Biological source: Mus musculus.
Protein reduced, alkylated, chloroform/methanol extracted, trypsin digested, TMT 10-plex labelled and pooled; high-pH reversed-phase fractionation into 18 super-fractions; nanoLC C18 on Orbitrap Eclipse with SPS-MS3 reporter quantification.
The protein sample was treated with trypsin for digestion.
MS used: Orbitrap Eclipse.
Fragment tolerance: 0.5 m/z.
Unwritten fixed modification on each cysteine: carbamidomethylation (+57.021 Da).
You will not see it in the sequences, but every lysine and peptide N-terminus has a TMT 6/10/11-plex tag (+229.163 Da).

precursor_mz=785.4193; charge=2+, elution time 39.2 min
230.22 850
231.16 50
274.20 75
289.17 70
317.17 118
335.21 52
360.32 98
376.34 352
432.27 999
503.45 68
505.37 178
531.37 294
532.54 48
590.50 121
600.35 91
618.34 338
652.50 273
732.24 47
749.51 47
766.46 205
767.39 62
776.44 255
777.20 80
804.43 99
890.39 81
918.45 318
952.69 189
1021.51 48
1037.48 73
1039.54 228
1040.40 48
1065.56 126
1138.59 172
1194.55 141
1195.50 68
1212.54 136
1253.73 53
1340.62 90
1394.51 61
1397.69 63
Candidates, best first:
  SDVSWNFEK | almost certain, 99%
Mods: only the fixed ones
Theoretical neutral mass: 1568.8241 Da
Precursor mass error: -0.0 ppm
Intensity explained: 71%
Backbone bonds with an ion: 8 of 8
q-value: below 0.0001
Protein's organism: Mus musculus
Order not shown by the fragments: none
Explained peaks:
432.27 → b2
376.34 → y1
618.34 → b4
918.45 → b6
531.37 → b3
652.50 → y3
1039.54 → y6
766.46 → y4
952.69 → y5
505.37 → y2
1138.59 → y7
1194.55 → b8
1065.56 → b7
317.17 → b1
804.43 → b5
600.35 → b4-H2O
890.39 → a6
1037.48 → a7
289.17 → a1
503.45 → a3
1195.50 → b8 M+1
767.39 → y4 M+1
1253.73 → y8
532.54 → b3 M+1
1021.51 → y6-H2O
1040.40 → y6 M+1
749.51 → y4-NH3